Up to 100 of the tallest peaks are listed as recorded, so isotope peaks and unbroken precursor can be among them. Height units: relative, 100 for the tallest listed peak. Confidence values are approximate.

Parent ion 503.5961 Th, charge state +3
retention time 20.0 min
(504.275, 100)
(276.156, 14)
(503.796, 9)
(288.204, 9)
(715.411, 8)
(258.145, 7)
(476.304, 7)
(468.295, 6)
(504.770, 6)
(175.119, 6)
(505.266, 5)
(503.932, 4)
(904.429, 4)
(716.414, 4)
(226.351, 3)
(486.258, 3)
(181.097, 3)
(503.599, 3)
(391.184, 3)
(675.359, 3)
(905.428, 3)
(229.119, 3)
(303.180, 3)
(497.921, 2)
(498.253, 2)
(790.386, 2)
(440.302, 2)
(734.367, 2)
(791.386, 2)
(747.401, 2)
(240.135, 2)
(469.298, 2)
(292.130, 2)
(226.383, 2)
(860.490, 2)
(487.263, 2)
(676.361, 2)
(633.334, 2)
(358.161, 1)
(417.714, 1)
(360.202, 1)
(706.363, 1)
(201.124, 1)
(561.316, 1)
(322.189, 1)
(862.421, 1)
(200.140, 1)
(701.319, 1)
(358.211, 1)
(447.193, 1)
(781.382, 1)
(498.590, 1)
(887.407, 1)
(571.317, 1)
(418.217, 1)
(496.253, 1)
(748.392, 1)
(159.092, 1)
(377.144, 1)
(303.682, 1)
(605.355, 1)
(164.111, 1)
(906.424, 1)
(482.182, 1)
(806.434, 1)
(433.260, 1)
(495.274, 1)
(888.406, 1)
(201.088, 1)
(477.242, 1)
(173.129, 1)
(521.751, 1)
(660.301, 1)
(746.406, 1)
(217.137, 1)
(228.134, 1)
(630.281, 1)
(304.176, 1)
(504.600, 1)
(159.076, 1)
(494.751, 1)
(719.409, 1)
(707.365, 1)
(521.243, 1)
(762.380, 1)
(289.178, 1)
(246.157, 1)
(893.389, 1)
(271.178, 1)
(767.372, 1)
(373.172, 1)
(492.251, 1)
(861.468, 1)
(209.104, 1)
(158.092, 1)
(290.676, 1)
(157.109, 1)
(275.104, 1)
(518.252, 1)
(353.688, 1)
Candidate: RTPLHNDNSWIR, probability 0.99
Modifications: none
Elemental formula: C65H101N23O19
Theoretical neutral mass: 1507.7644 Da
Error: +1.4 ppm
Explained intensity: 23%
Bonds covered: 8 of 11
Organism: Homo sapiens
Order not fixed by the main ion series: R1-L4
Fragment assignments: 157.109 y1-18 | 158.092 y1-17 | 159.092 imm. W | 175.119 y1 | 271.178 y2-17 | 288.204 y2 | 303.180 b5^2 | 303.682 b5^2 13C | 360.202 b6^2 | 417.714 b7^2 | 418.217 b7^2 13C | 440.302 a4 | 468.295 b4 | 469.298 b4 13C | 497.921 prec-17^3 | 498.253 prec-17^3 13C | 498.590 prec-17^3 13C2 | 503.599 prec^3 | 503.932 prec^3 13C | 518.252 b9^2 | 521.243 y8^2 | 561.316 y4 | 605.355 b5 | 675.359 y5 | 676.361 y5 13C | 790.386 y6 | 791.386 y6 13C | 887.407 y7-17 | 888.406 y7-17 13C | 904.429 y7 | 905.428 y7 13C | 906.424 y7 13C2

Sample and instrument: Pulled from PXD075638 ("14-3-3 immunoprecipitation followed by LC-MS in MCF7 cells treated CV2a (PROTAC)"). The sample was taken from Homo sapiens. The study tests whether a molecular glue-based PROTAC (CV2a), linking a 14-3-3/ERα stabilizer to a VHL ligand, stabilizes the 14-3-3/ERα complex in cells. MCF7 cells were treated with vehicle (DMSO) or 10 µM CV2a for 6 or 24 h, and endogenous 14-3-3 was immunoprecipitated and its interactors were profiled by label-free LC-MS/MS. Recorded for this sample: strain: MCF7; material: cells; extract: pan-14-3-3 immunoprecipitation. Peptides were produced with trypsin as the protease. The fragmentation method was HCD, and the measurements were made on Orbitrap Exploris 480.